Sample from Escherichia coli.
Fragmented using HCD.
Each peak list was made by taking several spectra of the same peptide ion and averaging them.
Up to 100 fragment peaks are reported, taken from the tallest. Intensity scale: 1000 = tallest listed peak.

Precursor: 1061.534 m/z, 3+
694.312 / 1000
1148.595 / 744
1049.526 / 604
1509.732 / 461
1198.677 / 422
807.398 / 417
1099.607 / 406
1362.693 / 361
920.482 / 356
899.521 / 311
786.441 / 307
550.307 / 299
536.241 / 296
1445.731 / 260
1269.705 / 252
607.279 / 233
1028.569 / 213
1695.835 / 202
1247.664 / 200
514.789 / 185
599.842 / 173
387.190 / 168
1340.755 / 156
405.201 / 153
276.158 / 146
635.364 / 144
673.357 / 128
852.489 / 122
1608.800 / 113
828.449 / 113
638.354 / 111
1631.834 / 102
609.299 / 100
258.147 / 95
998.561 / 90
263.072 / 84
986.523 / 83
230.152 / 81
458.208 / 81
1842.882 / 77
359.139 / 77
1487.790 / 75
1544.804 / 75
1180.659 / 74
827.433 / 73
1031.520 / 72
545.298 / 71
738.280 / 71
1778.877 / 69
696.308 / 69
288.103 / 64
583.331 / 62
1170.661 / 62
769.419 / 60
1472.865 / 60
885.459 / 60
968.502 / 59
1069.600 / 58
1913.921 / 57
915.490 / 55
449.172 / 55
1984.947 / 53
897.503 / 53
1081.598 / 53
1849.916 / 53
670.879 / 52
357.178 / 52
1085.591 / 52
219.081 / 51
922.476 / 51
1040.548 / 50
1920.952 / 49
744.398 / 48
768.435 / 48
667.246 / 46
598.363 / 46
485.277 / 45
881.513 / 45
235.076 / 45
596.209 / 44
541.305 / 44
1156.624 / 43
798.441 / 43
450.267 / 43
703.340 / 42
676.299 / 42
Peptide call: SITKDQIIEAVAAM(+15.99)SVM(+15.99)DVVELISAMEEK
Estimated confidence: secure
Modified residues: oxidation on M14 and oxidation on M17
Molecular formula: C135H232N32O49S3
Theoretical neutral mass: 3181.5808 Da
Matched intensity: 85%
Bond coverage: 23 of 28
Source protein: Large ribosomal subunit protein bL12 (rplL, P0A7K2)
Position in protein: 2-30
Assignments: 219.081 internal AM(+15.99) | 230.152 internal TK | 235.076 internal M(+15.99)S | 258.147 y_2-H2O | 263.072 internal M(+15.99)D | 276.158 y_2 | 357.178 internal DQI | 387.190 y_3-H2O | 405.201 y_3 | 449.172 internal SVM(+15.99)D | 450.267 b_8++ | 485.277 internal KDQI | 514.789 b_9++ | 536.241 y_4 | 541.305 b_10-H2O++ | 545.298 b_5 | 550.307 b_10++ | 599.842 b_11++ | 607.279 y_5 | 635.364 b_12++ | 670.879 b_13++ | 673.357 b_6 | 676.299 y_6-H2O | 694.312 y_6 | 744.398 b_14++ | 768.435 b_7-H2O | 769.419 b_7-NH3 | 786.441 b_7 | 807.398 y_7 | 828.449 b_16-H2O++ | 881.513 b_8-H2O | 899.521 b_8 | 920.482 y_8 | 1028.569 b_9 | 1031.520 y_9-H2O | 1049.526 y_9 | 1081.598 b_10-H2O | 1099.607 b_10 | 1148.595 y_10 | 1180.659 b_11-H2O | 1198.677 b_11 | 1247.664 y_11 | 1269.705 b_12 | 1340.755 b_13 | 1362.693 y_12 | 1445.731 b_27-NH3++ | 1487.790 b_14 | 1509.732 y_13 | 1544.804 y_14-CH4SO | 1608.800 y_14 | 1631.834 y_15-CH4SO | 1695.835 y_15 | 1778.877 y_16-CH4SO | 1842.882 y_16 | 1849.916 y_17-CH4SO | 1913.921 y_17 | 1920.952 y_18-CH4SO | 1984.947 y_18